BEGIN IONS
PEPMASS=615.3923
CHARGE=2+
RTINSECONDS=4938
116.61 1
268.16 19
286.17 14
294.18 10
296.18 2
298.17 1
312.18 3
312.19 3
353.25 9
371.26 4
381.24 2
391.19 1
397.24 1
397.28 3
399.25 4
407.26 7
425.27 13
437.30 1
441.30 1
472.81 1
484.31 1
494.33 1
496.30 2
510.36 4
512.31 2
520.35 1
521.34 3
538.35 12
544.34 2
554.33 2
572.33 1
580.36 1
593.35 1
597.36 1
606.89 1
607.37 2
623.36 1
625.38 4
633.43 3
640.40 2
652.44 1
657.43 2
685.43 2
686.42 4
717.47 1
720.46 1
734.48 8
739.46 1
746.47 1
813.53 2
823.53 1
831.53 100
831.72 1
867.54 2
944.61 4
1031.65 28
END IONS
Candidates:
1. VVSIPTLILFK (prob. 0.99)
Precursor mass error: -7.7 ppm
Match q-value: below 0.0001
Identified fragments: 312.19 = int IPT; 381.24 = b4-H2O; 397.24 = int VSIP; 399.25 = b4; 407.26 = y3; 441.30 = int TLIL; 472.81 = y8(2+); 520.35 = y4; 597.36 = b6; 606.89 = prec-NH3(2+); 633.43 = y5; 685.43 = int PTLILF; 734.48 = y6; 813.53 = y7-H2O; 823.53 = b8; 831.53 = y7; 944.61 = y8; 1031.65 = y9

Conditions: Proteolytic enzyme: trypsin.